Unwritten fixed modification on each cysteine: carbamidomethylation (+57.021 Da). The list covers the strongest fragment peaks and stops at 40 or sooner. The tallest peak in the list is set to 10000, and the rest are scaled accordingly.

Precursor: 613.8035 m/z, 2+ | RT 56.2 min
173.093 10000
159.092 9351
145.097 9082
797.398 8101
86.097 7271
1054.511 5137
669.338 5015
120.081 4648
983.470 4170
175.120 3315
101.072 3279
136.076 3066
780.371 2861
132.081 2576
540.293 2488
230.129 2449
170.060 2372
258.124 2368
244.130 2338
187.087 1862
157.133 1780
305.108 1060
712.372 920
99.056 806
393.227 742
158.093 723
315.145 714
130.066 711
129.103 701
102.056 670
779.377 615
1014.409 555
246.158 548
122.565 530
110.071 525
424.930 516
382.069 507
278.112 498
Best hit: TAAWQEFFAR (0.99)
Formula: C58H79N15O15 | Bond coverage: 8 of 9 | Measured neutral mass: 1225.592 Da | Order taken from the database: T1-A2
Explained peaks:
immonium Q: 101.07
immonium E: 102.06
immonium F: 120.08
a2: 145.10
y1-NH3: 158.09
immonium W: 159.09
b2: 173.09
y1: 175.12
int. AW-CO: 230.13
b3: 244.13
y2: 246.16
int. AW: 258.12
int. WQ: 315.15
y3: 393.23
y4: 540.29
y5: 669.34
y6-H2O: 779.38
y6-NH3: 780.37
y6: 797.40
y7: 983.47
y8: 1054.51

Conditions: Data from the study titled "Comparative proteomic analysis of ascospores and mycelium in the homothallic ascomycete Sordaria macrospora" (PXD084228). The origin of the sample is Sordaria macrospora. The sample: genotype: wild type; medium: SWG medium. Peptides were produced with trypsin as the protease. Precursors were fragmented using HCD; instrument: Q Exactive HF.